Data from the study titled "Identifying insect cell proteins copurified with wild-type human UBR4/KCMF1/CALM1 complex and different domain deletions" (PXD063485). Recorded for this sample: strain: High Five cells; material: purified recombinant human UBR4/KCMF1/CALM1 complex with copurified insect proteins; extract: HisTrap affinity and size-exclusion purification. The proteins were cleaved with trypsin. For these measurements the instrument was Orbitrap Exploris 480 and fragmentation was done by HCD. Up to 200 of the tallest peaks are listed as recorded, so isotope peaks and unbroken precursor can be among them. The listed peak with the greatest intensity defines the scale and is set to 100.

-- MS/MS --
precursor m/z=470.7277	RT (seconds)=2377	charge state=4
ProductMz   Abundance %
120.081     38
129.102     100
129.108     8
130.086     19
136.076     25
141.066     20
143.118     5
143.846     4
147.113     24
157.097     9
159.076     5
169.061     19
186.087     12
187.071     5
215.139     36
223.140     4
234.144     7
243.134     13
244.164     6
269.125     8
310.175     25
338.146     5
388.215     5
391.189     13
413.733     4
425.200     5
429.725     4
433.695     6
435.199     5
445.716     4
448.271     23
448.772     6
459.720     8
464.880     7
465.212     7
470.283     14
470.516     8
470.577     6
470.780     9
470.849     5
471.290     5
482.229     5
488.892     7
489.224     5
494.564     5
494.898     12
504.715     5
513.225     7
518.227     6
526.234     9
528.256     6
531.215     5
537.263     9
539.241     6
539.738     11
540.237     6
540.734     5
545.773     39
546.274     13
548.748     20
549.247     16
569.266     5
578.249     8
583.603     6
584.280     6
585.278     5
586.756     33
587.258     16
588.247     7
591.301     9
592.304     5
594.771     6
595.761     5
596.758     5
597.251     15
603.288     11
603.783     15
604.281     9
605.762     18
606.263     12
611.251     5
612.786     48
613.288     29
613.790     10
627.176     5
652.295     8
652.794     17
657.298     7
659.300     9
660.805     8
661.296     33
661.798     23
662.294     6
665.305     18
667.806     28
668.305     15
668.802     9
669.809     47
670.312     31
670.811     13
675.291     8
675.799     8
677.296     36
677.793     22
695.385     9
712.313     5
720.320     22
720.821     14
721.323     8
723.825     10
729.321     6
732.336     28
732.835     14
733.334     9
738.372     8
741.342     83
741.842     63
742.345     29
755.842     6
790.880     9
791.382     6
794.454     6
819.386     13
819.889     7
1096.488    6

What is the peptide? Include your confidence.
IEGVFEDHTRRDDYK [very strong]

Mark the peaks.
120.081 = immonium F, 129.102 = y1-H2O, 130.086 = y1-NH3, 136.076 = immonium Y, 147.113 = y1, 215.139 = a2, 243.134 = b2, 310.175 = y2, 425.200 = y3, 494.564 = y11+++, 537.263 = y8-NH3++, 545.773 = y8++, 546.274 = y8++ isotope, 584.280 = b10-NH3++, 594.771 = y9-NH3++, 603.288 = y9++, 659.300 = y10-NH3++, 667.806 = y10++, 668.305 = y10++ isotope, 668.802 = y10++ 2nd isotope, 732.336 = y11-H2O++, 732.835 = y11-H2O++ isotope, 733.334 = y11-H2O++ 2nd isotope, 741.342 = y11++, 741.842 = y11++ isotope, 742.345 = y11++ 2nd isotope, 790.880 = y12++, 791.382 = y12++ isotope, 819.386 = y13++, 819.889 = y13++ isotope

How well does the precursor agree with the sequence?
The calculated m/z comes out at 470.7288, for an error of -2.3 ppm.

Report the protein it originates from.
Titin isoform X1 (LOC113495447, A0A7E5VNR1), residues 3398 to 3412.

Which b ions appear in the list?
b2.

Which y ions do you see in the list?
y1, y2, y3, y8, y9, y10, y11, y12 and y13.